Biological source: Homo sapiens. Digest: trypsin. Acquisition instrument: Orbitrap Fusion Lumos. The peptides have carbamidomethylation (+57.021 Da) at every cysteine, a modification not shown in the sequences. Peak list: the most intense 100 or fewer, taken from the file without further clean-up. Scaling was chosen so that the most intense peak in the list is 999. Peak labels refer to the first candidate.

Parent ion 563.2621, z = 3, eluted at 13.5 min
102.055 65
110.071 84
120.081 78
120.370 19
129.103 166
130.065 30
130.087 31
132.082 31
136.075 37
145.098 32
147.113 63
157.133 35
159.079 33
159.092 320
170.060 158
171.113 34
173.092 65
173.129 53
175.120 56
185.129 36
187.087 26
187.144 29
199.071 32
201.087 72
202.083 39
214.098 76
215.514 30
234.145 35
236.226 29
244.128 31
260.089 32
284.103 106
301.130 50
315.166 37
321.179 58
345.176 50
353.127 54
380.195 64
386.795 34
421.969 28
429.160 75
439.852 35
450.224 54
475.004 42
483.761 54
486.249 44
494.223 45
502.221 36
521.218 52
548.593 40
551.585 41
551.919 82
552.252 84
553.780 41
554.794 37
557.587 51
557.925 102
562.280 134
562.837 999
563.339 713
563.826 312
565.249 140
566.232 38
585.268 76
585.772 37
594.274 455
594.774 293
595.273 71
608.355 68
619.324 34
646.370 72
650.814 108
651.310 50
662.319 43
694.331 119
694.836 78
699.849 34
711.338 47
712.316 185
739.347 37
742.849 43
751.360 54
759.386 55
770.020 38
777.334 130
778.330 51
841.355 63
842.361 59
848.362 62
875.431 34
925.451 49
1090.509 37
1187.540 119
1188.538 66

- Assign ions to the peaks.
  147.113 y1 +K, 494.223 y4 +EM[+15.9949]A, 759.386 y6 +HK, 380.195 y6++, 502.221 y8++ +EN[+0.9840], 1187.540 y10 +PS, 594.274 y10++, 650.814 y11++ +L, 694.331 y12++ +S, 751.360 y13++ +N, 301.130 b2 +WN, 129.103 y1-H2O, 130.087 y1-NH3, 585.268 y10-H2O++, 742.849 y13-NH3++, 284.103 b2-NH3, 557.587 prec-NH3+++, 315.166 int. NSL, 429.160 int. PSEN[+0.9840], 102.055 immonium E, 110.071 immonium H, 159.092 immonium W, 557.925 prec-NH3+++ iso1, 585.772 y10-H2O++ iso1, 594.774 y10++ iso1, 595.273 y10++ iso2, 651.310 y11++ iso1, 694.836 y12++ iso1, 1188.538 y10 iso1

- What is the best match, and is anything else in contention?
  WNSLPSEN[+0.9840]HKEM[+15.9949]AK (very likely, 95%)

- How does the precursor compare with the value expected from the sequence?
  The theoretical m/z is 563.2630, which gives an error of -1.6 ppm.

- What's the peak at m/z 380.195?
  Identity of m/z 380.195: y6++ - the last 6 residues (HKEMAK), charge 2+.